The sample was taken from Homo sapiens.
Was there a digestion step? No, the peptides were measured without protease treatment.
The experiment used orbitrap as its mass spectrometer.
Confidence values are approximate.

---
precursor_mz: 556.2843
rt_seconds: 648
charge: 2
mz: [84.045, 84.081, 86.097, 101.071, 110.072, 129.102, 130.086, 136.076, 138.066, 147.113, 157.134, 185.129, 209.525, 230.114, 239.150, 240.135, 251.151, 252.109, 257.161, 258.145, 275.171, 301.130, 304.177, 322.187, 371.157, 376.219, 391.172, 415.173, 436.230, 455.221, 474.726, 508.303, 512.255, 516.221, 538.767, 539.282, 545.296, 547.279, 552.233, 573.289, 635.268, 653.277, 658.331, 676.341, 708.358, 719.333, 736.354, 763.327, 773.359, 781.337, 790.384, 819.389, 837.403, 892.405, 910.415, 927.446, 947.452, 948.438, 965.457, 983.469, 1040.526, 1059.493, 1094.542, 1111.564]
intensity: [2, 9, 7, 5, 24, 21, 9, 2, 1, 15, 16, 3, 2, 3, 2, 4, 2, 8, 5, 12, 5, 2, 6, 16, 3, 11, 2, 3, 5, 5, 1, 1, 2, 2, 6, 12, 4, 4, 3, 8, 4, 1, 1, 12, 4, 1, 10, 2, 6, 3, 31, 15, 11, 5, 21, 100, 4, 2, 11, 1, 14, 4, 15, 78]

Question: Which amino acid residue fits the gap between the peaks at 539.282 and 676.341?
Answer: The distance between the peaks is 137.059, which fits the residue mass of histidine (H), 137.059.

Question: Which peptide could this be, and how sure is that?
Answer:
1. ALHNHYTQK (prob. 99%)

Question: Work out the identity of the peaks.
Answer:
  147.113 y1
  275.171 y2
  376.219 y3
  539.282 y4
  676.341 y5
  790.384 y6
  927.446 y7
  1040.526 y8
  185.129 b2
  322.187 b3
  436.230 b4
  573.289 b5
  736.354 b6
  837.403 b7
  965.457 b8
  129.102 y1-H2O
  130.086 y1-NH3
  257.161 y2-H2O
  258.145 y2-NH3
  658.331 y5-H2O
  773.359 y6-NH3
  910.415 y7-NH3
  455.221 y7-H2O++
  512.255 y8-NH3++
  304.177 b3-H2O
  719.333 b6-NH3
  819.389 b7-H2O
  947.452 b8-H2O
  948.438 b8-NH3
  157.134 a2
  545.296 a5
  708.358 a6
  547.279 precursor-H2O++
  1111.564 precursor
  230.114 internal-TQ
  251.151 internal-LH
  252.109 internal-HN
  301.130 internal-HY
  415.173 internal-NHY
  516.221 internal-NHYT
  552.233 internal-HNHY
  84.045 immonium Q-NH3
  84.081 immonium K-NH3
  86.097 immonium L/I
  101.071 immonium Q
  110.072 immonium H
  136.076 immonium Y

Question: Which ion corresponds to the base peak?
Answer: The annotation at m/z 927.446 is y7, which stands for the last 7 residues (HNHYTQK), charge 1+.